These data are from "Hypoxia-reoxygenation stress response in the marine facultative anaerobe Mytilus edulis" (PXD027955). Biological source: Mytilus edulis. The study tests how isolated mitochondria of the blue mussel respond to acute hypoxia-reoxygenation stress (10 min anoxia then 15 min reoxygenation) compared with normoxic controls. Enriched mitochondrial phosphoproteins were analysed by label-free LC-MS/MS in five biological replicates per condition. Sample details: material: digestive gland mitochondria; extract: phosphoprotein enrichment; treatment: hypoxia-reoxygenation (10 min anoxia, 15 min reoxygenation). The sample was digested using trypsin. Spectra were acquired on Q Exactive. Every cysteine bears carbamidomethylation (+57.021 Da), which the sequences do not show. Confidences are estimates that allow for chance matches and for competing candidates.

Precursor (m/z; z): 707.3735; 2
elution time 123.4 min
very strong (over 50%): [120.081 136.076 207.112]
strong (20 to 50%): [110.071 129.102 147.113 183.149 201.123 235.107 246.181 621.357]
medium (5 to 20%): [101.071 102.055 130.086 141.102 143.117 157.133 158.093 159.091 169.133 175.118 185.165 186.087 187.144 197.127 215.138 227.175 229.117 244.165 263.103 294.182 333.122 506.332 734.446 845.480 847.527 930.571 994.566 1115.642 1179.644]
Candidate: AYGQM(ox)LLDFIVK, probability 0.99
Mods: oxidation on M5
Precursor error: -3.5 ppm
Bonds covered: 8 of 11
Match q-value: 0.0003
Source protein: Uncharacterized protein (MEDL_18128, A0A8S3RA81)
Precursor neutral mass: 1412.732 Da
Order taken from the database: A1-Y2, G3-Q4, F9-I10
Ion assignments:
  147.113 y1 +K
  246.181 y2 +V
  506.332 y4 +FI
  621.357 y5 +D
  734.446 y6 +L
  847.527 y7 +L
  994.566 y8 +M(ox)
  1179.644 y10 +GQ
  235.107 b2 +AY
  129.102 y1-H2O
  130.086 y1-NH3
  1115.642 y10-CH4SO
  207.112 a2
  158.093 GQ-CO internal
  186.087 GQ internal
  201.123 LD-CO internal
  227.175 LL internal
  229.117 LD internal
  263.103 DF internal
  333.122 GQM(ox) internal
  101.071 imm Q
  120.081 imm F
  136.076 imm Y